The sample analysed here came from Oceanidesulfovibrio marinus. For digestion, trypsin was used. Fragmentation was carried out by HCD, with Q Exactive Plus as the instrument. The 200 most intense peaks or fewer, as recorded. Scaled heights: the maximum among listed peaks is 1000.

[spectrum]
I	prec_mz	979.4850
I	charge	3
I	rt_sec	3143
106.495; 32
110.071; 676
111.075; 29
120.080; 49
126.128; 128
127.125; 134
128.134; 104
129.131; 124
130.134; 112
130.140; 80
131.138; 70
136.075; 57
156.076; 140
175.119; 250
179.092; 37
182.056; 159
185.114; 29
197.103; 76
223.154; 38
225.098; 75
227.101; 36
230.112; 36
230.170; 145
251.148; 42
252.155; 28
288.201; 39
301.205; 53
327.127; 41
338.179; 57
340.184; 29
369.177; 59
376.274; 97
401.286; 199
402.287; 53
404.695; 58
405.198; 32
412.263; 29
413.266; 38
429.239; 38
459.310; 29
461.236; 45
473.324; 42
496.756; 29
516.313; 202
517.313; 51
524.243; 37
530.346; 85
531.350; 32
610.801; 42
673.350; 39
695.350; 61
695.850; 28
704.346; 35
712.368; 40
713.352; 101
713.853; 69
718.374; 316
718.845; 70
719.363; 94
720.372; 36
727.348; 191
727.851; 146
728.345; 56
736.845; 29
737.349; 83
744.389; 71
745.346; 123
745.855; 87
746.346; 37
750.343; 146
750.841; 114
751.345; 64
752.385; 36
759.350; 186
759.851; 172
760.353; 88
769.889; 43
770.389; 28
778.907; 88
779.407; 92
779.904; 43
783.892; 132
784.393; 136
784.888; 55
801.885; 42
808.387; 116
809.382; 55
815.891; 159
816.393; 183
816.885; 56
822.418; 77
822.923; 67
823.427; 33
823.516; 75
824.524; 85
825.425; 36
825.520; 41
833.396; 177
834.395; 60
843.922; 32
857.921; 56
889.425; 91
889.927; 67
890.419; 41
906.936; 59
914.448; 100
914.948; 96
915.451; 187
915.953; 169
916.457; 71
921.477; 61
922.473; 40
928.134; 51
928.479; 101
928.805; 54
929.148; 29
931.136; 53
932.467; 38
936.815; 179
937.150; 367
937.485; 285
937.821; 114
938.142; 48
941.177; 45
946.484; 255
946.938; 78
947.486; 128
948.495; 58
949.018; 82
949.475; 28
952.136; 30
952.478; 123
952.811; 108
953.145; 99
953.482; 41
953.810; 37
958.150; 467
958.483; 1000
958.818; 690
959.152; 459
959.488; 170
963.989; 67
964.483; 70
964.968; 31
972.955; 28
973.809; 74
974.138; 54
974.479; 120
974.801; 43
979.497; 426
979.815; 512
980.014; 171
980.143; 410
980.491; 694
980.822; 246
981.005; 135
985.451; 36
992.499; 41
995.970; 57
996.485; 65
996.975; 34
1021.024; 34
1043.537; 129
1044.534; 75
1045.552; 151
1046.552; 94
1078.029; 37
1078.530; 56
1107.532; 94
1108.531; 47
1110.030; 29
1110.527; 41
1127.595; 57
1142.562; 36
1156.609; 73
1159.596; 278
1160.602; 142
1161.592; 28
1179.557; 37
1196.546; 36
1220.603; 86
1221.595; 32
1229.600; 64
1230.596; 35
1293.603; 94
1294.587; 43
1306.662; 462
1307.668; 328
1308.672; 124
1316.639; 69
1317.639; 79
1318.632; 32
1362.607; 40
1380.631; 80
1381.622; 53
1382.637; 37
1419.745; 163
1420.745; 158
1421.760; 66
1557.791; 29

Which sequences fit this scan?
(+229.16)-AM(+15.99)M(+15.99)AAALADGESHLFNVLDSDDLIR (prob. 99%)

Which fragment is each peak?
110.071 -> immonium H | 111.075 -> immonium H M+1 | 120.080 -> immonium F | 126.128 -> tag reporter | 127.125 -> tag reporter | 128.134 -> tag reporter | 129.131 -> tag reporter | 130.134 -> tag reporter | 130.140 -> tag reporter | 131.138 -> tag reporter | 175.119 -> y1 | 197.103 -> SH-CO internal | 223.154 -> HL-CO internal | 225.098 -> SH internal | 230.170 -> tag ion | 251.148 -> HL internal | 288.201 -> y2 | 301.205 -> b1 | 338.179 -> SHL internal | 401.286 -> y3 | 402.287 -> y3 M+1 | 516.313 -> y4 | 517.313 -> y4 M+1 | 673.350 -> b5-CH4SO | 718.374 -> y6 | 737.349 -> b5 | 744.389 -> b6-CH4SO | 750.343 -> b13-H2O^2 | 750.841 -> b13-H2O^2 M+1 | 751.345 -> b13-H2O^2 M+2 | 759.350 -> b13^2 | 759.851 -> b13^2 M+1 | 760.353 -> b13^2 M+2 | 769.889 -> y13-H2O^2 | 770.389 -> y13-H2O^2 M+1 | 778.907 -> y13^2 | 779.407 -> y13^2 M+1 | 779.904 -> y13^2 M+2 | 808.387 -> b6 | 815.891 -> b14^2 | 816.393 -> b14^2 M+1 | 822.418 -> y14^2 | 822.923 -> y14^2 M+1 | 823.427 -> y14^2 M+2 | 833.396 -> y7 | 834.395 -> y7 M+1 | 889.425 -> b15^2 | 889.927 -> b15^2 M+1 | 906.936 -> y16-NH3^2 | 915.451 -> y16^2 | 915.953 -> y16^2 M+1 | 916.457 -> y16^2 M+2 | 921.477 -> b7 | 922.473 -> b7 M+1 | 928.479 -> y8-H2O | 946.484 -> y8 | 947.486 -> y8 M+1 | 948.495 -> y8 M+2 | 958.150 -> precursor-CH4SO^3 | 958.483 -> precursor-CH4SO^3 M+1 | 958.818 -> precursor-CH4SO^3 M+2 | 959.152 -> precursor-CH4SO^3 M+3 | 972.955 -> y17^2 | 973.809 -> precursor-NH3^3 | 974.138 -> precursor-NH3^3 M+1 | 974.479 -> precursor-NH3^3 M+2 | 992.499 -> b8 | 995.970 -> b17^2 | 1043.537 -> b9-CH4SO | 1044.534 -> b9-CH4SO M+1 | 1045.552 -> y9 | 1046.552 -> y9 M+1 | 1107.532 -> b9 | 1108.531 -> b9 M+1 | 1110.030 -> b19^2 | 1110.527 -> b19^2 M+1 | 1142.562 -> y10-NH3 | 1159.596 -> y10 | 1160.602 -> y10 M+1 | 1229.600 -> b11-CH4SO | 1230.596 -> b11-CH4SO M+1 | 1293.603 -> b11 | 1306.662 -> y11 | 1307.668 -> y11 M+1 | 1308.672 -> y11 M+2 | 1316.639 -> b12-CH4SO | 1317.639 -> b12-CH4SO M+1 | 1318.632 -> b12-CH4SO M+2 | 1362.607 -> b12-H2O | 1380.631 -> b12 | 1381.622 -> b12 M+1 | 1382.637 -> b12 M+2 | 1419.745 -> y12 | 1420.745 -> y12 M+1 | 1421.760 -> y12 M+2